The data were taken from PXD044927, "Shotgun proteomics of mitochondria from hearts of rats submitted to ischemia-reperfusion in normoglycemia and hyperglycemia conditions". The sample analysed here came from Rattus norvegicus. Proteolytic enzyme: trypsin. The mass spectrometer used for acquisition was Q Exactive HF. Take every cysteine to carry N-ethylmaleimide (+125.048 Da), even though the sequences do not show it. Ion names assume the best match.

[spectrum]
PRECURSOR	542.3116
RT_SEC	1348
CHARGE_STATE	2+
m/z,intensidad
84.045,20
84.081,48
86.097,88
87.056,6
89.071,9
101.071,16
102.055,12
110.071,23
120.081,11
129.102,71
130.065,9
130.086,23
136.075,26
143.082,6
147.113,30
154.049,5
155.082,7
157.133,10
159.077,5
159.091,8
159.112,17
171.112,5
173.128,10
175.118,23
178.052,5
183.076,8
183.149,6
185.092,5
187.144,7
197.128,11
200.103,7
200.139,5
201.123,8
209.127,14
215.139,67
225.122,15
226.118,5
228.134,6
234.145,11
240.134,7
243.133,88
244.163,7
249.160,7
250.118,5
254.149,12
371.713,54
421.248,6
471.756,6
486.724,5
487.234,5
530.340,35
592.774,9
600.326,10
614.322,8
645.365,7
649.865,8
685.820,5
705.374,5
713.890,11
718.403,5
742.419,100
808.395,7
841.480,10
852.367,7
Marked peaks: imm. E-H2O = 84.045, imm. K-NH3 = 84.081, imm. L/I = 86.097, imm. N = 87.056, a1 = 102.055, y1-H2O = 129.102, y1-NH3 = 130.086, y1 = 147.113, VP internal = 197.128, a2 = 215.139, b2-H2O = 225.122, b2 = 243.133, y6 2+ = 371.713, y7 2+ = 421.248, y4 = 530.340, y5 = 645.365, y6 = 742.419, y7 = 841.480
Best hit: ELVPDNRIK
ID confidence: confident, 98%
Modified residues: none; Molecular formula: C47H82N14O15; Mass error: +0.2 ppm; Share of listed intensity explained: 63%; Cleavages seen: 5 of 8; Protein: Myosin-binding protein C, cardiac-type (Mybpc3, P56741); Residues: 583-591; Organism: Rattus norvegicus; Precursor neutral mass: 1082.609 Da; Order not fixed by the main ion series: E1-L2, N6-I8